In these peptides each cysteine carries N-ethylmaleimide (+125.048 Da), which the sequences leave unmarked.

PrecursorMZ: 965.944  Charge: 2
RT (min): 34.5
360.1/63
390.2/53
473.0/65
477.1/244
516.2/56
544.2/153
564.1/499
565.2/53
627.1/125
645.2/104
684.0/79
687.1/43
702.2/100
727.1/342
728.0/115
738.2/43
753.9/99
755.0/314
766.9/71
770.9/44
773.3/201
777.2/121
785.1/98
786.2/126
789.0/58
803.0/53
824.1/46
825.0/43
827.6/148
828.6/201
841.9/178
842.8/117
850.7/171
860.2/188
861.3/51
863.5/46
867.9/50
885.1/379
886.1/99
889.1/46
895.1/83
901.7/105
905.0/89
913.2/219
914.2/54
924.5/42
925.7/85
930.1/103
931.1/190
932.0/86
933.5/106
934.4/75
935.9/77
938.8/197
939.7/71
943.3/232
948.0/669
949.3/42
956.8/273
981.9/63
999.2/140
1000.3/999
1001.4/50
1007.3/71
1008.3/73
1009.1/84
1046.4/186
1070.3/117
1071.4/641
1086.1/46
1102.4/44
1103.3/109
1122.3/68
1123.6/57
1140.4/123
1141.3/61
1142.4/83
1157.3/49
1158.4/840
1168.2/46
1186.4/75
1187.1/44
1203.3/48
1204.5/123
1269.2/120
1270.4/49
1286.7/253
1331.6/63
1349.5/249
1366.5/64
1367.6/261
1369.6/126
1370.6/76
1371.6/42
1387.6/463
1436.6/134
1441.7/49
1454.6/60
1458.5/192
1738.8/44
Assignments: 1000.3 [y9], 1158.4 [y11], 1071.4 [y10], 564.1 [y5], 1387.6 [y13], 885.1 [y8], 727.1 [y6], 956.8 [parent-18^2+], 1367.6 [b13], 1286.7 [y12], 1349.5 [b13-18], 477.1 [y4], 913.2 [b9-18], 773.3 [b7], 1458.5 [y14], 931.1 [b9], 860.2 [b8], 1046.4 [b10], 850.7 [y16^2+], 544.2 [b5], 1436.6 [b14-18], 1369.6 [y13-18], 627.1 [b6-18], 1204.5 [b12], 1140.4 [y11-18], 728.0 [y6 isotope], 1103.3 [b11], 645.2 [b6], 886.1 [y8 isotope], 932.0 [b9 isotope], 1186.4 [b12-18], 473.0 [b4], 360.1 [b3], 1454.6 [b14], 516.2 [a5], 565.2 [y5 isotope], 390.2 [y3], 861.3 [b8 isotope], 1001.4 [y9 isotope], 1738.8 [b17-18]
ID: MVELATQSAN(+0.98)GTYSSTNR
Confidence: 99%
Mods: deamidation on N10; Molecular formula: C78H127N23O32S; Calculated mass: 1929.8738 Da; Bond coverage: 14 of 17; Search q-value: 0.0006; Precursor neutral mass: 1929.873 Da

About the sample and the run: The protease used was trypsin. Instrument used: Orbitrap Fusion Lumos. Fragmentation used: CID. Fragments were measured at unit resolution, so match them within 0.5 m/z.